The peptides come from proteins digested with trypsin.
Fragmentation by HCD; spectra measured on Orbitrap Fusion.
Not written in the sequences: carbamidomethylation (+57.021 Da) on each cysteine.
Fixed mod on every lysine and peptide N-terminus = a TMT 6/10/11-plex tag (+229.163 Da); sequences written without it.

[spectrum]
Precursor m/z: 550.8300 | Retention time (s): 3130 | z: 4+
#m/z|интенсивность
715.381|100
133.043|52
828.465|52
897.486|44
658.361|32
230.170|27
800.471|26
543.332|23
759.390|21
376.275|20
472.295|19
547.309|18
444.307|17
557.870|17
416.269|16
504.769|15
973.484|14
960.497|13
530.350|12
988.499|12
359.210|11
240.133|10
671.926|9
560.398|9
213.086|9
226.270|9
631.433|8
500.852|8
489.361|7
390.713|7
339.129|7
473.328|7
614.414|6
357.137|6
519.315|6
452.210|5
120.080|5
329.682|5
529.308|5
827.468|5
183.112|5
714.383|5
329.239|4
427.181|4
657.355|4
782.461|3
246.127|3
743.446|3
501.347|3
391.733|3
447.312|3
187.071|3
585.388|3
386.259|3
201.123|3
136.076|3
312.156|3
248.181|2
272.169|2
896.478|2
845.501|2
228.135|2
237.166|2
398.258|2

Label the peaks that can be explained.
{"whole tag": 230.170, "b5+": 759.390, "y1+": 376.275, "b3+": 547.309, "y4++": 444.307, "y6++": 557.870, "b2+": 416.269, "b7+": 973.484, "y3+": 530.350, "y8++": 671.926, "y5++": 500.852, "y2+": 473.328, "y7++": 614.414, "a3+": 519.315, "b11-NH3++": 827.468, "b1+": 329.239, "internal PDVD": 427.181, "internal NLK": 585.388, "internal PDV": 312.156, "y2++": 237.166, "b2-H2O+": 398.258}

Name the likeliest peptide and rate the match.
  VSMPDVDLNLKGPK	99%